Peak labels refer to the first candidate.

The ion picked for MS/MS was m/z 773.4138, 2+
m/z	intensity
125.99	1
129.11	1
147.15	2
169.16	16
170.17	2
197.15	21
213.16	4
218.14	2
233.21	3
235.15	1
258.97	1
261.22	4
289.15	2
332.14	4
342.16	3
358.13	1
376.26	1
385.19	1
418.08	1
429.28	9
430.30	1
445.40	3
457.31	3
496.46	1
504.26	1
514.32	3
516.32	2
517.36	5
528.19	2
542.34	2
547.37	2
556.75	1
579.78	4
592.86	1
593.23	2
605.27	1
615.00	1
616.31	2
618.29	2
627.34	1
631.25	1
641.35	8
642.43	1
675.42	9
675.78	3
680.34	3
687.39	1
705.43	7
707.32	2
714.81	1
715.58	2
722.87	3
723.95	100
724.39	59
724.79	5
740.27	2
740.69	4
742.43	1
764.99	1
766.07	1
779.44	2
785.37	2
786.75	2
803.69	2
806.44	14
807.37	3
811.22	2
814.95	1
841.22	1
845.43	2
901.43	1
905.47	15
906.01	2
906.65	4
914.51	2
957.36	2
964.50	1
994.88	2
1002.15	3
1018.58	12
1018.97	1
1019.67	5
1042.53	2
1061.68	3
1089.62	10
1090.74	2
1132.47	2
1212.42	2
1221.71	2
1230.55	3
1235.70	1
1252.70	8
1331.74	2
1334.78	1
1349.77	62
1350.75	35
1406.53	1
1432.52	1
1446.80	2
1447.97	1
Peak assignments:
y1	147.15
a2	169.16
b2	197.15
y3	289.15
a4	429.28
b4	457.31
y5	547.37
y6	618.29
b6	641.35
b6 13C	642.43
y13++	675.42
y7	705.43
y14++	723.95
y8	806.44
y8 13C	807.37
y9	905.47
y10	1018.58
y11	1089.62
y11 13C	1090.74
y12	1252.70
y13	1349.77
y13 13C	1350.75
y14	1446.80
y14 13C	1447.97
Best hit: VPPYALVTSAEEAAK
Confidence: high
Modifications: none
Formula: C70H112N16O23
Calculated mass: 1544.8086 Da
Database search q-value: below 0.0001
Protein: 3-hydroxypropionate--CoA ligase [ADP-forming] (Nmar_1309, A9A2G6)
Position in protein: 35-49

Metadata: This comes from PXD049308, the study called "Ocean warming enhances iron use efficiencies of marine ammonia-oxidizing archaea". The specimen is from Nitrosopumilus maritimus SCM1. The sample: strain: SCM1; material: whole cells; medium: trace metal clean medium with 1 mM ammonia. Protein digestion was performed with trypsin. The spectra were recorded on Orbitrap Fusion. Fragment masses are of low resolution, good to about 0.5 m/z.